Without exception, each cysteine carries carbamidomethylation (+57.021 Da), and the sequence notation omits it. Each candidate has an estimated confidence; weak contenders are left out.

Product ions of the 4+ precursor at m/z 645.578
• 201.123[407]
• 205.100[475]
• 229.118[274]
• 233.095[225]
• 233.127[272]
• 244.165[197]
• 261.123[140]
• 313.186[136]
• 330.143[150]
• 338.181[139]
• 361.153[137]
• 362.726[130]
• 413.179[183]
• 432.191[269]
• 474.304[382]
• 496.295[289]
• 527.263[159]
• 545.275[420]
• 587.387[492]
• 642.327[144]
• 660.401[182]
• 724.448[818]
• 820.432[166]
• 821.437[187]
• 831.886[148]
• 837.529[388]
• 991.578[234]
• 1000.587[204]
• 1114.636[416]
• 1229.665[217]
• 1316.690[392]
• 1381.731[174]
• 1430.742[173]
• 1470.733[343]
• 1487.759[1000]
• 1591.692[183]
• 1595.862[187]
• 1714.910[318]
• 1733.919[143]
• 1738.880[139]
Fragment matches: 474.304 y4 | 587.387 y5 | 724.448 y6 | 362.726 y6^2+ | 837.529 y7 | 1000.587 y8 | 1114.636 y9 | 1229.665 y10 | 1316.690 y11 | 1430.742 y12 | 1487.759 y13 | 233.095 b2 | 361.153 b3 | 432.191 b4 | 545.275 b5 | 642.327 b6 | 1470.733 y13-17 | 527.263 b5-18 | 205.100 a2 | 201.123 internal TV | 233.127 internal PY-28 | 261.123 internal PY | 313.186 internal QAL | 338.181 internal HLS
Candidates:
1. TMQALPYSTVGNSN[Deamidated]NYLHLSVLR 85%
2. TMQALPYSTVGNSNN[Deamidated]YLHLSVLR 5%
3. TMQALPYSTVGN[Deamidated]SNNYLHLSVLR 5%
The fragments leave the site open.
PTMs: deamidation on N14
Chemical formula: C113H179N31O36S
Theoretical neutral mass: 2578.2850 Da
Backbone bonds with an ion: 15 of 22
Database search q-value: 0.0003
Species: Homo sapiens
Precursor neutral mass: 2578.283 Da

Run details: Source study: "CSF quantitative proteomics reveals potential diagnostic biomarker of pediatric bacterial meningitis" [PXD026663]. Origin (species): Homo sapiens. Recorded for this sample: material: cerebrospinal fluid. Protein digestion was performed with trypsin. The mass spectrometer used for acquisition was Q Exactive. Fragments with a clear isotope pattern were recalculated as singly charged ions.